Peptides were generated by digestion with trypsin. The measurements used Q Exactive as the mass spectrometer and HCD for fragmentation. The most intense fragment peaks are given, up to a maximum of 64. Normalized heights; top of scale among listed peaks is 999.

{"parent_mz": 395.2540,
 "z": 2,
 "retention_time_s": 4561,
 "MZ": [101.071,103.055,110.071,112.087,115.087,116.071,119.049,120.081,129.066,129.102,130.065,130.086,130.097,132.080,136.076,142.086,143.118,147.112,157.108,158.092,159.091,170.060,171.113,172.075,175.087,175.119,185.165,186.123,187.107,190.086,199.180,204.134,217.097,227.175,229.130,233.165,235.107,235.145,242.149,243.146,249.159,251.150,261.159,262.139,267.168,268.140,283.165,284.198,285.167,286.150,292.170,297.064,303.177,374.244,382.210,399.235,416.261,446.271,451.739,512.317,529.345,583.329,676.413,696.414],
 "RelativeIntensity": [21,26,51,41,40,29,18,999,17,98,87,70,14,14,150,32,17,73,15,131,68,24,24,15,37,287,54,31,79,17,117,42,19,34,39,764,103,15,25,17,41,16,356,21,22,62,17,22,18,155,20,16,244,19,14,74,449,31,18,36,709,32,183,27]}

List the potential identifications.
IFIIGAR
Confidence in the match: 0.98

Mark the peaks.
F immonium at 120.081 | a2 at 233.165 | y5 at 529.345 | y4 at 416.261 | b2 at 261.159 | y1 at 175.119 | y3 at 303.177 | y6 at 676.413 | y3-NH3 at 286.150 | y1-NH3 at 158.092 | internal II-CO at 199.180 | y4-NH3 at 399.235 | R-NH3 immonium at 112.087 | y2-NH3 at 229.130 | y5-NH3 at 512.317 | internal II at 227.175 | internal IGA at 242.149 | internal IG at 171.113 | internal IIG at 284.198 | internal GA-CO at 101.071 | b3 at 374.244 | y3-H2O at 285.167 | internal IG-CO at 143.118 | b2-H2O at 243.146 | internal GA at 129.066 | y1-H2O at 157.108

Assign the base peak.
m/z 120.081 is assigned as F immonium, that is, the immonium ion of phenylalanine.